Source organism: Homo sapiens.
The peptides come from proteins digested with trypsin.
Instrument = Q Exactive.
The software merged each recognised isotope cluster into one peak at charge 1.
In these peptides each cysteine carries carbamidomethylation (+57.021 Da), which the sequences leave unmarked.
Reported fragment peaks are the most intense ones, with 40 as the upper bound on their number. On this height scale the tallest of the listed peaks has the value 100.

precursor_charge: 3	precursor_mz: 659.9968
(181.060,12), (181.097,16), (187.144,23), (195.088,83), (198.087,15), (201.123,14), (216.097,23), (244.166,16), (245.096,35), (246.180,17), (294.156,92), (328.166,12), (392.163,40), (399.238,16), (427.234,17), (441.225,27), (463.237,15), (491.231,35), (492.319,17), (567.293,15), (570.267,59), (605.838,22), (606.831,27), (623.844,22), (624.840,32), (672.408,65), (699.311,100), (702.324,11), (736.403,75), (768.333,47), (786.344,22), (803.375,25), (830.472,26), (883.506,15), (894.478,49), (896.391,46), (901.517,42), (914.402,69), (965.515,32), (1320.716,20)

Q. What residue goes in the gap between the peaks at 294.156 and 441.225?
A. Measured gap 147.069 versus residue mass 147.068: a match to phenylalanine (F).

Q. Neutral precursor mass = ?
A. It is 1976.969 Da, since (m/z − 1.00728) × 3 gives that value.

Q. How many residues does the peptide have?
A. Residues: 18.

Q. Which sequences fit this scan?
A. GHVFEESQVAGTPM(ox)FVVK (confidence 99%)

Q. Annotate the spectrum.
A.
b6: 699.311
b3: 294.156
b2: 195.088
y6: 736.403
b8: 914.402
y6-CH4SO: 672.408
b5: 570.267
y8: 894.478
b7-H2O: 768.333
b8-H2O: 896.391
y9-CH4SO: 901.517
int(PM(ox)F): 392.163
int(PM(ox)FV): 491.231
int(PM(ox)): 245.096
y9: 965.515
b4: 441.225
int(SQ): 216.097
b7: 786.344
y2: 246.180
y4: 492.319
int(SQ-H2O): 198.087